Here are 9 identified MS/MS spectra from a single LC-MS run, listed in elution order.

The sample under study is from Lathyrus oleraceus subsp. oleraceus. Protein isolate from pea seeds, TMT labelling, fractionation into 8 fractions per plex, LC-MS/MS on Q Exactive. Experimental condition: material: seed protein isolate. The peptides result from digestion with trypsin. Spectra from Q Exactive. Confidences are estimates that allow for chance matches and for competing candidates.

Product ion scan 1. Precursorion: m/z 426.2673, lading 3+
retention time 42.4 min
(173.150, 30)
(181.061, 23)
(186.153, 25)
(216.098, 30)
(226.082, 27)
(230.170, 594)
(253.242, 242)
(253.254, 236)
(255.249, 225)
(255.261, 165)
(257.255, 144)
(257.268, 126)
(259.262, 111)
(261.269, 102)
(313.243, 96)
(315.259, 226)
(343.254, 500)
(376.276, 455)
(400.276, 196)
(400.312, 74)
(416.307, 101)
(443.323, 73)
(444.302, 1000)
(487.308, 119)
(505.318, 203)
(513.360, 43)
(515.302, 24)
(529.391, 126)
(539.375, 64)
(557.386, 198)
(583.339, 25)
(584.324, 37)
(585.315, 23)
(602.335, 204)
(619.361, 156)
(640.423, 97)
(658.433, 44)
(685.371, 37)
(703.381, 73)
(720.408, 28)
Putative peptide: (+229.16)-ITITNEK(+229.16) [0.99]
Peak annotations:
b2 444.302
cleaved tag 230.170
b1 343.254
y1 376.276
a1 315.259
y3-17 602.335
y2 505.318
b3 557.386
y3 619.361
a3 529.391
y2-18 487.308
a2 416.307
b4-18 640.423
y4-17 703.381
b3-18 539.375
b4 658.433
internal TN 216.098
y4 720.408

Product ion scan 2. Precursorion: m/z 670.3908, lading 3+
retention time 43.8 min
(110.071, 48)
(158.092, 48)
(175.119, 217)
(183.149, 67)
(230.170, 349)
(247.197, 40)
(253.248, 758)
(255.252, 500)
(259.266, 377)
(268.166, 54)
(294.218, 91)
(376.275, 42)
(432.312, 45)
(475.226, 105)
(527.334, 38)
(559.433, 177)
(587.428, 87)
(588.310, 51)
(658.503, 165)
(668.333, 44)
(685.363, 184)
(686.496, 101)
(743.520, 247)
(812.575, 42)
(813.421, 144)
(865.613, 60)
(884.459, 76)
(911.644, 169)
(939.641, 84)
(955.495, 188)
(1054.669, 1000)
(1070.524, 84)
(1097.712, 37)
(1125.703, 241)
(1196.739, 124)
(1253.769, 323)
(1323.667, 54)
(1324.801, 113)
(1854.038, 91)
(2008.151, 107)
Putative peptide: (+229.16)-K(+229.16)VGPVDAAGAPLGAGDR [0.99]
Peak annotations:
b6 1054.669
cleaved tag 230.170
b9 1253.769
b3 743.520
b7 1125.703
y1 175.119
y11 955.495
y7 685.363
a1 559.433
a5 911.644
a2 658.503
y9 813.421
b8 1196.739
b10 1324.801
y5 475.226
b2 686.496
b1^2 294.218
b1 587.428
y12 1070.524
b5 939.641
y10 884.459
y15 1323.667
internal PLG 268.166
y6 588.310
y1-17 158.092
y7-17 668.333
a7 1097.712

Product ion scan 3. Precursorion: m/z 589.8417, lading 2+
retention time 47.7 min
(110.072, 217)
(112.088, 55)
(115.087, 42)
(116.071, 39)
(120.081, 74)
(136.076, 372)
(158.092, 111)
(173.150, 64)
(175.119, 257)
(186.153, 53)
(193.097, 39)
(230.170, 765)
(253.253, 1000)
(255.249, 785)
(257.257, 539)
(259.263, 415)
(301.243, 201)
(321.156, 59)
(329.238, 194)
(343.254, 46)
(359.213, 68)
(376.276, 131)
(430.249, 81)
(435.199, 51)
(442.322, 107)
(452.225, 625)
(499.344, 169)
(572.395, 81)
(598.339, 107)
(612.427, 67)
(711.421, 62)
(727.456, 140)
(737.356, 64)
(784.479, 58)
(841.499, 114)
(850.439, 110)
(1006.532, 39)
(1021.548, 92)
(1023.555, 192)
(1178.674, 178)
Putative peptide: (+229.16)-VLGIDGGYR [0.99]
Peak annotations:
cleaved tag 230.170
y4 452.225
Imm-Y 136.076
y1 175.119
a1 301.243
b1 329.238
prec 1178.674
b3 499.344
b5 727.456
b7 841.499
y1-17 158.092
y8 850.439
b2 442.322
b4 612.427
y7 737.356
y2-17 321.156
b6 784.479
Imm-R-17 112.088
y4-17 435.199

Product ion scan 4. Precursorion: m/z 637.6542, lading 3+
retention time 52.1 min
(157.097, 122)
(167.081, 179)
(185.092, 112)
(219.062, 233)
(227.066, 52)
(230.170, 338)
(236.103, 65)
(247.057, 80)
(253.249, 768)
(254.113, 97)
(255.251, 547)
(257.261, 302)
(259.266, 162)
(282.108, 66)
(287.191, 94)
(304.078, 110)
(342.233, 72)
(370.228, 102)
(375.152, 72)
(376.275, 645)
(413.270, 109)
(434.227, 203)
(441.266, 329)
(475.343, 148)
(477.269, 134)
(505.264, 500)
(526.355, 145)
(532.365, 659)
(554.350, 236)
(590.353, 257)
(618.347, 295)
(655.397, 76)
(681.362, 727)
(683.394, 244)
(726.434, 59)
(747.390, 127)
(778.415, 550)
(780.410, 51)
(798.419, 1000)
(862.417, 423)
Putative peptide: [+229.1629]-GM[+15.9949]AIEDPSSPC[+45.9877]GVK[+229.1629] [0.90]
Peak annotations:
b6-64 798.419
y4 681.362
y3 532.365
y1 376.275
y5 778.415
b3 505.264
b6 862.417
cleaved tag 230.170
b3-64 441.266
b4 618.347
a4 590.353
b5-64 683.394
b4-64 554.350
internal PC[+45.9877]-28 219.062
b2 434.227
internal PS-18 167.081
y2 475.343
a3 477.269
b5 747.390
internal GV 157.097
internal PS 185.092
internal PC[+45.9877]G 304.078
b2-64 370.228
b1 287.191
internal PC[+45.9877] 247.057

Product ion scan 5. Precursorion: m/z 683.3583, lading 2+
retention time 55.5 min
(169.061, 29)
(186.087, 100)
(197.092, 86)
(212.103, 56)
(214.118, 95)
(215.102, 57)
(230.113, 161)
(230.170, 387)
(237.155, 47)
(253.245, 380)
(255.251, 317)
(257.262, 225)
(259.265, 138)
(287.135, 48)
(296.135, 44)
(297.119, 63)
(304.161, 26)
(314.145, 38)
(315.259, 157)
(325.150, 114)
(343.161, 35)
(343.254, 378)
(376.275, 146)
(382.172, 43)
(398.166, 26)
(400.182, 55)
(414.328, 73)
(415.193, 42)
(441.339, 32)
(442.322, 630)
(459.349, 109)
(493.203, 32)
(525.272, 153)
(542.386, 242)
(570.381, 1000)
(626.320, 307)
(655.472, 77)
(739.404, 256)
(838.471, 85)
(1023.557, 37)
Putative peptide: [+42.0106]-ATQGQVITC[+45.9877]K[+229.1629] [0.90]
Peak annotations:
cleaved tag 230.170
y3 626.320
y4 739.404
y2 525.272
y1 376.275
b3-18 325.150
b2-18 197.092
y5 838.471
b2 215.102
b4 400.182
internal TQG 287.135
b4-18 382.172
internal TQGQ 415.193
internal QGQ 314.145
y7 1023.557
b3 343.161

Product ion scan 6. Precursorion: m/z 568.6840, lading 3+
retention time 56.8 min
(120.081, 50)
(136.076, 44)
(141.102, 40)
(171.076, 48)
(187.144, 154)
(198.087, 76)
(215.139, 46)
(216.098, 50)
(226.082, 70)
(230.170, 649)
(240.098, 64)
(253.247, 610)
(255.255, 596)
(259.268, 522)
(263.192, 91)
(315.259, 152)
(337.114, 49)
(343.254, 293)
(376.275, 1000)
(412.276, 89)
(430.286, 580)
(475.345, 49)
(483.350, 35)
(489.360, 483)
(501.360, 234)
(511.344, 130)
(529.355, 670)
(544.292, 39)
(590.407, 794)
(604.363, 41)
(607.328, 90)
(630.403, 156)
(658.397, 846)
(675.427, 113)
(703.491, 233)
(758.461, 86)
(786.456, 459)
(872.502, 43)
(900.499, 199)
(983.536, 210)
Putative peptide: (+229.16)-ISVEQNTLTIK(+229.16) [0.99]
Peak annotations:
y1 376.275
b4 658.397
y3 590.407
b3 529.355
cleaved tag 230.170
b2 430.286
y2 489.360
b5 786.456
b1 343.254
a3 501.360
y4 703.491
b7-18 983.536
b6 900.499
a4 630.403
internal TL-28 187.144
a1 315.259
b3-18 511.344
b2-18 412.276
a5 758.461
internal NT-18 198.087
internal NT 216.098
internal TL 215.139
a6 872.502

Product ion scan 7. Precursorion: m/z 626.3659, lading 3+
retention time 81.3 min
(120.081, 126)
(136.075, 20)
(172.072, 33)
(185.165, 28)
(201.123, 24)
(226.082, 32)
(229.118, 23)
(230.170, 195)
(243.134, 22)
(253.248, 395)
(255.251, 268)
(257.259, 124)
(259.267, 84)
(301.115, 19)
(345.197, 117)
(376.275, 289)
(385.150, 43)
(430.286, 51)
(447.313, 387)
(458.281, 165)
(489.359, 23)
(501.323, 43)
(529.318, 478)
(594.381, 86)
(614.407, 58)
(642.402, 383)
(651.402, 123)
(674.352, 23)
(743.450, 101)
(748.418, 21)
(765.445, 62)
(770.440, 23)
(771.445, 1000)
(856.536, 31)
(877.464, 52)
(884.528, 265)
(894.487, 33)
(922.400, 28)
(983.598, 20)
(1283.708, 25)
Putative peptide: (+229.16)-DLALELVENGFAK(+229.16) [0.99]
Peak annotations:
b5 771.445
b3 529.318
y2 447.313
b4 642.402
y1 376.275
b6 884.528
cleaved tag 230.170
b2 458.281
Imm-F 120.081
y4 651.402
b1 345.197
a5 743.450
y3 594.381
y5 765.445
a4 614.407
y6-17 877.464
a2 430.286
a3 501.323
internal NG 172.072
y6 894.487
a6 856.536
b10 1283.708
internal VE-28 201.123
internal VE 229.118
internal LE 243.134
y5-17 748.418
b7 983.598
internal ENG 301.115

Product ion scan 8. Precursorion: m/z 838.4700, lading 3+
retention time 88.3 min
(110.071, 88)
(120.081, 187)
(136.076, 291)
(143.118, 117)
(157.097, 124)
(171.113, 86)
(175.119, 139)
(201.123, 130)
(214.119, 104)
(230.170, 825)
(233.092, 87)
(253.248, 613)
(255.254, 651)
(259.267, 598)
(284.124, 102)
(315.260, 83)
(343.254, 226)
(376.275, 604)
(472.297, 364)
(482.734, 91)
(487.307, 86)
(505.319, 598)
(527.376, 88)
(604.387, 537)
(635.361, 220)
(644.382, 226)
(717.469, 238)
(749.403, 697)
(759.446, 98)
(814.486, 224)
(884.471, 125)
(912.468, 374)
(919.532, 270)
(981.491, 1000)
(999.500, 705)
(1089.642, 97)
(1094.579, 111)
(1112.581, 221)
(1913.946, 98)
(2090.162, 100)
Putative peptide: (+229.16)-LEYNYSIVGGVGISDIVEK(+229.16) [0.99]
Peak annotations:
b6-18 981.491
cleaved tag 230.170
b6 999.500
b4 749.403
y1 376.275
y2 505.319
y3 604.387
b5 912.468
b2 472.297
Imm-Y 136.076
y6 919.532
y4 717.469
b1 343.254
y5-18 814.486
b7 1112.581
b3 635.361
internal SI 201.123
a5 884.471
internal VG 157.097
internal GI-28 143.118
b7-18 1094.579
internal VGG 214.119
y8 1089.642
y2-18 487.307
internal GI 171.113
a1 315.260

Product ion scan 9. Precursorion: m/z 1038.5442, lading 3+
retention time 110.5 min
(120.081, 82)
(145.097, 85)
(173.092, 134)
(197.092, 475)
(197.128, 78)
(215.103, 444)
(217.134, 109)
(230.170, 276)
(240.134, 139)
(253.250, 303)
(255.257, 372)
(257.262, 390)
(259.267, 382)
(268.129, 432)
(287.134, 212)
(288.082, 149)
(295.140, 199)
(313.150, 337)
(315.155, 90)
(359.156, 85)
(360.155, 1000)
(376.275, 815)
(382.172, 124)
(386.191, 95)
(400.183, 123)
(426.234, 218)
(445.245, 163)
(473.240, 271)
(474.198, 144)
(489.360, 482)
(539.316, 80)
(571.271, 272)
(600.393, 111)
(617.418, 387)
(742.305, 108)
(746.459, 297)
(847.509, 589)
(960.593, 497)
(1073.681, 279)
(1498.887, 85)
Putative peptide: (+42.01)-ATANPFDLLGDDVEDPSQLILTEQLK(+229.16) [0.90]
Peak annotations:
internal PFD 360.155
y1 376.275
y5 847.509
y6 960.593
y2 489.360
b2-18 197.092
b2 215.103
b3-18 268.129
y3 617.418
internal PSQ 313.150
y4 746.459
y7 1073.681
cleaved tag 230.170
internal PFDL 473.240
internal PSQL 426.234
internal TAN 287.134
internal PSQ-18 295.140
internal GDD 288.082
internal NPFD 474.198
internal TA 173.092
b4-18 382.172
b4 400.183
y3-17 600.393
b7-17 742.305
internal TEQ 359.156
internal TA-28 145.097
Imm-F 120.081
internal PSQLI 539.316